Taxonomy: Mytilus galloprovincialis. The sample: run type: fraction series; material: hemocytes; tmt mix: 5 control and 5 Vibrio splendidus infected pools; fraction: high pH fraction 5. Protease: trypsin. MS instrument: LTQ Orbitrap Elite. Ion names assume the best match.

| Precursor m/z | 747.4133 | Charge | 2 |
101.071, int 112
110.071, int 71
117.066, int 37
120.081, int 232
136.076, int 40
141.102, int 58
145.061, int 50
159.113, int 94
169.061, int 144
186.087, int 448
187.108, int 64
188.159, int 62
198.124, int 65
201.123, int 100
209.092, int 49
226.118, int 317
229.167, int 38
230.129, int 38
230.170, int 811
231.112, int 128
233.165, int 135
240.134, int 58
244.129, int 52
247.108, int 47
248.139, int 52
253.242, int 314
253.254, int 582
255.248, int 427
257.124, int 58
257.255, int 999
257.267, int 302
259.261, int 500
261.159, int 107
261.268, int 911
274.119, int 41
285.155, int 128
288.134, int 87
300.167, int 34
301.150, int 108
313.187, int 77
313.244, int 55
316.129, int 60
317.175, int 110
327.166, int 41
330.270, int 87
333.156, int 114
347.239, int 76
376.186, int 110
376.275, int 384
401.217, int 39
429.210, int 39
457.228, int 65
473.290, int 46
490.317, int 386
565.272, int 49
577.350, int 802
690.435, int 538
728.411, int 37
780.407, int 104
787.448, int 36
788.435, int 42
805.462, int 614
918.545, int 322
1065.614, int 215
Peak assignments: {"y1": 376.275, "y2": 490.317, "y3": 577.350, "y4": 690.435, "y5": 805.462, "y6": 918.545, "y7": 1065.614, "b2": 145.061, "b3": 244.129, "b4": 301.150, "b5": 429.210, "y2-NH3": 473.290, "y5-H2O": 787.448, "y5-NH3": 788.435, "b3-H2O": 226.118, "a2": 117.066, "a5": 401.217, "int(VGQ)": 285.155, "int(GQF)": 333.156, "int(FLD)": 376.186, "imm(Q)": 101.071, "imm(F)": 120.081, "whole tag": 230.170}
Peptide: GSVGQFLDLSNK(+229.16) (99%)
Calculated mass: 1492.8088 Da; Cleavages seen: 10 of 11; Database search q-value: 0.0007; From protein: Adenylyl cyclase-associated protein (MGAL_10B048341, A0A8B6HDD1); Residues: 151-162; Protein's organism: Mytilus galloprovincialis; Neutral mass: 1492.812 Da; Residues whose order the peaks leave open: G1-S2